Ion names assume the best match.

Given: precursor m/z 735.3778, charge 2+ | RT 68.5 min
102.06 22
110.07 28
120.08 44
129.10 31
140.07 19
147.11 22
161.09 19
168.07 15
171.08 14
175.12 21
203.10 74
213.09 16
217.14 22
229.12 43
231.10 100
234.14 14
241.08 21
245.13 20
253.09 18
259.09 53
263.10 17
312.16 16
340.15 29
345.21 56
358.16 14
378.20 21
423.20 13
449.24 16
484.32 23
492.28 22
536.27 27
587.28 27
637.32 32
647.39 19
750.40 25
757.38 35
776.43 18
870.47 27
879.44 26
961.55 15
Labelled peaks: y1 (147.11), y2 (234.14), y5 (587.28), y7 (757.38), y8 (870.47), y9^2 (492.28), b2 (259.09), b3 (358.16), y1-H2O (129.10), b2-H2O (241.08), b3-H2O (340.15), a1 (102.06), a2 (231.10), internal-GLHD (423.20), Imm-H (110.07)
Ranking:
  EEVEIIGLHDTSK [0.99]
Modifications: none | Chemical formula: C63H104N16O24 | Mass error: +0.1 ppm | Explained intensity: 42% | Peptide ends: one end was not made by the enzyme | Residues whose order the peaks leave open: G7-L8, H9-T11

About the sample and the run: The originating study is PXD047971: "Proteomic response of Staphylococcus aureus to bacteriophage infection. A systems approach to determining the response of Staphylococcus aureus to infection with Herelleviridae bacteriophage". Sample species: Staphylococcus aureus. The sample: strain: SA191REV (sequence type 239); material: cells; medium: LB. Proteins were digested with trypsin. The mass spectrometer was Q Exactive HF.